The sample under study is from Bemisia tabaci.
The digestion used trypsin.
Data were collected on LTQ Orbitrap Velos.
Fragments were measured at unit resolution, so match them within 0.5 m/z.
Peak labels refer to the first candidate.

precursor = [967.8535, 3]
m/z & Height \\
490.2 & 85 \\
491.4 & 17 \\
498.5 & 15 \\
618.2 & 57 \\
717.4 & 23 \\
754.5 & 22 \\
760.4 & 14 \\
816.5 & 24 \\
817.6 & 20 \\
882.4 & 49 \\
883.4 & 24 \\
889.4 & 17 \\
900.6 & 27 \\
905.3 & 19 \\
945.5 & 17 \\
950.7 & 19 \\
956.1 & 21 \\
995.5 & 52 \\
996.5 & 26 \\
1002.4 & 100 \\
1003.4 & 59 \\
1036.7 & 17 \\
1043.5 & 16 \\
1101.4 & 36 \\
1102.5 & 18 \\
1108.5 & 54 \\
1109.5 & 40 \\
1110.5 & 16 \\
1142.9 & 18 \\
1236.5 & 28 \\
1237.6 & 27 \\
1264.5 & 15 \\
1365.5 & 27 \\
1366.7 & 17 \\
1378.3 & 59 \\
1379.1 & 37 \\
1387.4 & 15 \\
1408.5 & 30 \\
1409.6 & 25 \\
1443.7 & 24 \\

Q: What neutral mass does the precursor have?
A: 2900.539 Da; that is (m/z − 1.00728) times 3.

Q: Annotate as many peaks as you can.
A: 490.2 -> y4 | 618.2 -> y5 +K | 717.4 -> y6 +V | 816.5 -> y7 +V | 945.5 -> y8 +E | 1002.4 -> y9 +G | 1101.4 -> y10 +V | 1264.5 -> y11 +Y | 1408.5 -> y13 +GS | 882.4 -> b7 | 995.5 -> b8 +L | 498.5 -> b8++ | 1108.5 -> b9 +L | 1236.5 -> b10 +Q | 1365.5 -> b11 +E | 950.7 -> b16++ | 1043.5 -> b18++ +GE | 1142.9 -> b20++ +VV | 1378.3 -> b24++ | 754.5 -> b6 or y20+++ | 491.4 -> y4 M+1 | 883.4 -> b7 M+1 | 996.5 -> b8 M+1 | 1003.4 -> y9 M+1 | 1102.5 -> y10 M+1 | 1109.5 -> b9 M+1 | 1237.6 -> b10 M+1 | 1366.7 -> b11 M+1 | 1409.6 -> y13 M+1

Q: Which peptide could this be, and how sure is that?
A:
* LLREELQLLQEQGSYVGEVVKPMDK [0.99]

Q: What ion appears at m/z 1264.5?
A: For m/z 1264.5, the assignment is y11: the last 11 residues (YVGEVVKPMDK), charge 1+.

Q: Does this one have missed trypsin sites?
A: 1, after R3.

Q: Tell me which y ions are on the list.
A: y4, y5, y6, y7, y8, y9, y10, y11 and y13.

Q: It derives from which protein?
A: 26S proteasome regulatory subunit 8 (BEMITA_LOCUS5737, A0A9P0F3H5), residues 58 to 82.